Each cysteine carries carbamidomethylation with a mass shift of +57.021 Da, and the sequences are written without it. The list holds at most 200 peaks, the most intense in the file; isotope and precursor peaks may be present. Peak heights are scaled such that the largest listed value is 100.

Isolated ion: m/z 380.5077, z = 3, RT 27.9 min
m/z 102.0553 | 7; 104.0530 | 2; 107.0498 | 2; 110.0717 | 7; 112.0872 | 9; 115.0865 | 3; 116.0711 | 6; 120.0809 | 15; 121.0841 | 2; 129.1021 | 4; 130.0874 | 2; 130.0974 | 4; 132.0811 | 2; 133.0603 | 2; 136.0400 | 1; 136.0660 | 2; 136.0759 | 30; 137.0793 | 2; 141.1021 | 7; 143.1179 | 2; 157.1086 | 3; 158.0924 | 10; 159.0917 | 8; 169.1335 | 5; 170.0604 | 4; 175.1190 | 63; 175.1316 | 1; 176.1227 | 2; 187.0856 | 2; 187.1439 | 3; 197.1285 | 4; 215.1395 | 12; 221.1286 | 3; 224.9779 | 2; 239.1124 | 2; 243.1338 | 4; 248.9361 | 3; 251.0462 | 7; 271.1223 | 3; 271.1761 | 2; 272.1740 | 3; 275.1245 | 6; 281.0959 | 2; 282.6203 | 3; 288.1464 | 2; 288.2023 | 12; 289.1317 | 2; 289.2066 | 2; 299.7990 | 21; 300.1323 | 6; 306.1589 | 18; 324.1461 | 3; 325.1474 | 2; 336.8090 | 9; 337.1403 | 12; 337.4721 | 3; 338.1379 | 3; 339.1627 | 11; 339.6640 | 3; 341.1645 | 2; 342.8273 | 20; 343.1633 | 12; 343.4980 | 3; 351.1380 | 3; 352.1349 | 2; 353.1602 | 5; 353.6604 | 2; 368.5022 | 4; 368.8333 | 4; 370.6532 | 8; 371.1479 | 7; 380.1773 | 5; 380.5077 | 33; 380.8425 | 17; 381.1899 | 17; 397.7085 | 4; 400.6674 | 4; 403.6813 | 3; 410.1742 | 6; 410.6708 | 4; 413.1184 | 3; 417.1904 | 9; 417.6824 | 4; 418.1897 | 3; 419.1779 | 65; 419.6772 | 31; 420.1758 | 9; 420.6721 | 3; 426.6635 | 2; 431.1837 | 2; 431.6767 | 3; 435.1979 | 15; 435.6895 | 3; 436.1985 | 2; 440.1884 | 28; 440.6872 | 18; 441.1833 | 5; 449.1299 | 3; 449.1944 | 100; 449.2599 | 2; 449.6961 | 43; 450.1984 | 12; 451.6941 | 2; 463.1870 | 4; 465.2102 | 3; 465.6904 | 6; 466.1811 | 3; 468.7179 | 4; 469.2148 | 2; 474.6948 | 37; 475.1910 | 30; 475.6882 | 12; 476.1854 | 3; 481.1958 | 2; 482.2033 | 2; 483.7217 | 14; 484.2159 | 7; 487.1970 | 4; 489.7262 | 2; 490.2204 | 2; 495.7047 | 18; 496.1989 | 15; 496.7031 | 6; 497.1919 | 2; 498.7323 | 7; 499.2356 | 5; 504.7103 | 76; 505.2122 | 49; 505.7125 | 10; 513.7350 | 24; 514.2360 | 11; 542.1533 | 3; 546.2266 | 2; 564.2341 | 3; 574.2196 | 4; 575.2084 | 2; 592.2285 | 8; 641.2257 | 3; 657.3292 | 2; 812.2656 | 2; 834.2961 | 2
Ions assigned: none made
Top candidate: unassigned

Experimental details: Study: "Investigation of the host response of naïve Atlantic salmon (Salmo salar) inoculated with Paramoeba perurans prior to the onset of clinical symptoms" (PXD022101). The specimen is from Salmo salar. Experimental condition: material: blood serum. The proteins were cleaved with trypsin. Precursors were fragmented using HCD; instrument: Q Exactive.